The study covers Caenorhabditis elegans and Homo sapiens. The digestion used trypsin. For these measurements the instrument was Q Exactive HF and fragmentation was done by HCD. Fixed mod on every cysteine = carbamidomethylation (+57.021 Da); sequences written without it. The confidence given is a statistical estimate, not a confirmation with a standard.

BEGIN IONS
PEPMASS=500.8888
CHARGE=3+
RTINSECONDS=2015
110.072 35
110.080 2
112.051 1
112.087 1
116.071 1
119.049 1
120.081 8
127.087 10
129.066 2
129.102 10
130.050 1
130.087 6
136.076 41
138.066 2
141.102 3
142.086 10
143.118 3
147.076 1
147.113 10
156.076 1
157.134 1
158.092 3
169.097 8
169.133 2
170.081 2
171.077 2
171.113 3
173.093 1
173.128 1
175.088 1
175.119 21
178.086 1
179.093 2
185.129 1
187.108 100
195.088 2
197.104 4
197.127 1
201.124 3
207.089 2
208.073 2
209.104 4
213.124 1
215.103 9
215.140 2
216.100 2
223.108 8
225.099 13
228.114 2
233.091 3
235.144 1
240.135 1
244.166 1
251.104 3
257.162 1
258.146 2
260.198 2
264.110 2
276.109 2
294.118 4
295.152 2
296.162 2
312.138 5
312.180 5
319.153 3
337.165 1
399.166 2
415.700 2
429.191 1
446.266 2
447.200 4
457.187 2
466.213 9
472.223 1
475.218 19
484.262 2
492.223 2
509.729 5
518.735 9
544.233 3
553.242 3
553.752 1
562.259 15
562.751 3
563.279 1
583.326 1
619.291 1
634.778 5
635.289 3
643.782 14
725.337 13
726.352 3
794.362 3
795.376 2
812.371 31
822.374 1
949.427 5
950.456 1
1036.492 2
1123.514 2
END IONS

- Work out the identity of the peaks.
  * 110.072 = H immonium
* 112.087 = R-NH3 immonium
* 136.076 = Y immonium
* 158.092 = y1-NH3
* 175.119 = y1
* 187.108 = a2
* 197.104 = int(SH-CO)
* 207.089 = int(SH-H2O)
* 215.103 = b2
* 223.108 = int(YS-CO)
* 225.099 = int(SH)
* 233.091 = int(YS-H2O)
* 251.104 = int(YS)
* 295.152 = y2-NH3
* 312.180 = y2
* 399.166 = int(SSHS)
* 466.213 = y7-H2O(2+)
* 475.218 = y7(2+)
* 509.729 = y8-H2O(2+)
* 518.735 = y8(2+)
* 553.242 = y9-H2O(2+)
* 562.259 = y9(2+)
* 634.778 = y10-H2O(2+)
* 643.782 = y10(2+)
* 725.337 = y5
* 794.362 = y6-H2O
* 812.371 = y6
* 949.427 = y7

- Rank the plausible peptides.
  DVYSSHSYSYHR
Certainty: very high

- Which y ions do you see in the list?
  y1, y2, y5, y6, y7, y8, y9 and y10.

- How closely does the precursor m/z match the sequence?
  The calculated m/z is 500.8883, so the error is +1.1 ppm.

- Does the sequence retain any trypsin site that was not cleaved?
  Zero.